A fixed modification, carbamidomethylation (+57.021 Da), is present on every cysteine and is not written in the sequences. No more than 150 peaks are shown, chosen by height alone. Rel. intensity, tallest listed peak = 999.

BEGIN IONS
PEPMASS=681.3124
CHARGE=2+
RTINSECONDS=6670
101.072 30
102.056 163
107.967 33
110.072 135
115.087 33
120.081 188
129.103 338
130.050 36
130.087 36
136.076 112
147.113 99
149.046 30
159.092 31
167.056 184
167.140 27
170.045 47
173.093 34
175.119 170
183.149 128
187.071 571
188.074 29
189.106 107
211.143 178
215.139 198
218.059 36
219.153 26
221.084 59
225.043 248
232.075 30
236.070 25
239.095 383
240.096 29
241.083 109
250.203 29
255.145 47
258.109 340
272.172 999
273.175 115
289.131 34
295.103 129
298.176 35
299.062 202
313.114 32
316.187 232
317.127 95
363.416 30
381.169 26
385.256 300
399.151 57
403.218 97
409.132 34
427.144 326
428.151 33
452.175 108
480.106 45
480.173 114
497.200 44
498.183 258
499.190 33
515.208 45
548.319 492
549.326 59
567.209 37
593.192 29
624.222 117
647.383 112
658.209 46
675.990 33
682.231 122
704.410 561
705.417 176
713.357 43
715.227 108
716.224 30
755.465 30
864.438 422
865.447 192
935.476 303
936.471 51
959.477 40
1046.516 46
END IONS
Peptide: [Gln->pyro-Glu]-QEGEACGVYIPR
Reliability: 0.99
Modified residues: cyclisation to pyroglutamate on the N-terminus
Monoisotopic mass: 1360.6082 Da
Mass error: +1.5 ppm
Backbone bonds with an ion: 9 of 11
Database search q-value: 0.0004
Protein: Insulin-like growth factor-binding protein 2 (Igfbp2, P47877)
Position in protein: 77-88
Organism: Mus musculus
Neutral mass: 1360.610 Da
Residues the ladder does not order: Q1-E2, G3-E4
Ion assignments:
Imm-Q: 101.072
Imm-E: 102.056
Imm-Y: 136.076
y1+: 175.119
internal IP-CO: 183.149
internal EG: 187.071
internal EG isotope: 188.074
internal IP: 211.143
internal CG: 218.059
internal AC: 232.075
internal GEA-H2O: 240.096
b2+: 241.083
y2-NH3+: 255.145
internal GEA: 258.109
y2+: 272.172
y2+ isotope: 273.175
internal CGV: 317.127
y3+: 385.256
a4+: 399.151
b4-H2O+: 409.132
b4+: 427.144
b4+ isotope: 428.151
b5-H2O+: 480.173
b5+: 498.183
b5+ isotope: 499.190
y4+: 548.319
y4+ isotope: 549.326
y5+: 647.383
b6+: 658.209
y6+: 704.410
y6+ isotope: 705.417
b7+: 715.227
b7+ isotope: 716.224
y7+: 864.438
y7+ isotope: 865.447
y8+: 935.476
y8+ isotope: 936.471
y9-H2O+: 1046.516

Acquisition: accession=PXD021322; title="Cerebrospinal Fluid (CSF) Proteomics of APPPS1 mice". Organism: Mus musculus. Conditions of this sample: material: cerebrospinal fluid; time: adult. The proteins were cleaved with trypsin. Instrument = Q Exactive; fragmentation = HCD.